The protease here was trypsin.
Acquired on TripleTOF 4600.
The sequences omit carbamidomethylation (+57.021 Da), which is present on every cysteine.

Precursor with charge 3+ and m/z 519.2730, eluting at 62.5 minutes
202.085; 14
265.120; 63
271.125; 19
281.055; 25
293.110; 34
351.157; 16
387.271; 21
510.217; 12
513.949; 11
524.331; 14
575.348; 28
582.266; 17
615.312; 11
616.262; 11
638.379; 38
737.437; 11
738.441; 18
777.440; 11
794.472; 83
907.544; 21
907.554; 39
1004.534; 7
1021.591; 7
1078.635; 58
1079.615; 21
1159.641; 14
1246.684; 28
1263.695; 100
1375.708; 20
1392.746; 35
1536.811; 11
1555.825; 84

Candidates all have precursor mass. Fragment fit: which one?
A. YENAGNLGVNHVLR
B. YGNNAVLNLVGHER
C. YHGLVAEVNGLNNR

A. Matches among the b and y ions: 10 for A, 1 for B and 1 for C.

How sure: almost certain
Peaks accounted for:
265.12 → a2+
293.11 → b2+
387.27 → y3+
524.33 → y4+
638.38 → y5+
737.44 → y6+
777.44 → y7-NH3+
794.47 → y7+
907.54 → y8+
1021.59 → y9+
1246.68 → y12-NH3+
1263.70 → y12+
1375.71 → y13-NH3+
1392.75 → y13+